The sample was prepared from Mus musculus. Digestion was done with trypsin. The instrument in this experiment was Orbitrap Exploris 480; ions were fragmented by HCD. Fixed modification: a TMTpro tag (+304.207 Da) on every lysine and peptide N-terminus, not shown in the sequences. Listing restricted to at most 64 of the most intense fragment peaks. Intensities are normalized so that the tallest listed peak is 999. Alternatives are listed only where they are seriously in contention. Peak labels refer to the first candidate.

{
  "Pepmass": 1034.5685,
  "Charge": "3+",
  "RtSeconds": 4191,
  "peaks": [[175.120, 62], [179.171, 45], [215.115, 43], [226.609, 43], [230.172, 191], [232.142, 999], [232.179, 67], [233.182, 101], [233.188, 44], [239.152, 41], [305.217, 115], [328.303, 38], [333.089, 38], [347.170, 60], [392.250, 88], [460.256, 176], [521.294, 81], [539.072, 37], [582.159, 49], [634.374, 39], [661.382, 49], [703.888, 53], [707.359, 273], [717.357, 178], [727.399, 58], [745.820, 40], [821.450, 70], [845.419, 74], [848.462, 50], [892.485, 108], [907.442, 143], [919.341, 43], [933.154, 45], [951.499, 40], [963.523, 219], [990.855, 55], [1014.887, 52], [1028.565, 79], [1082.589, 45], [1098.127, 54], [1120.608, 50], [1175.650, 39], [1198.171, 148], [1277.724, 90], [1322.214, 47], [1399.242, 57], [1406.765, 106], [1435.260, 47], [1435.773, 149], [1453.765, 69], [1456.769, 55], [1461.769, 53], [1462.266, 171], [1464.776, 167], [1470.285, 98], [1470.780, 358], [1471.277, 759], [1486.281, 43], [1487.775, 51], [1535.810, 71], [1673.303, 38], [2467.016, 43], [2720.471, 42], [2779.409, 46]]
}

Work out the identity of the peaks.
175.120 y1 | 232.142 y2 | 347.170 y3 | 460.256 y4 | 717.357 y7 | 845.419 y8 | 1277.724 y9 | 1406.765 y10 | 703.888 y10 2+ | 1535.810 y11 | 1098.127 y14 2+ | 1198.171 y16 2+ | 392.250 b1 | 521.294 b2 | 707.359 b4 | 907.442 b6 | 727.399 b8 2+ | 848.462 b10 2+ | 1435.773 b18 2+ | 215.115 y2-NH3 | 1028.565 p-H2O 3+ | 305.217 intact tag

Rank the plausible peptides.
SEADAEKNLEEKQGAEIDGR
Confidence: confident

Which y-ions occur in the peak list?
y1, y2, y3, y4, y7, y8, y9, y10, y11, y14 and y16.

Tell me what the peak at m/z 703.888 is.
At m/z 703.888: y10 2+, corresponding to the last 10 residues (EKQGAEIDGR), charge 2+.

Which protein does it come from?
Nucleolin (Ncl, P09405), residues 440 to 459.

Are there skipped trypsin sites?
The peptide has 2, after K7 and K12.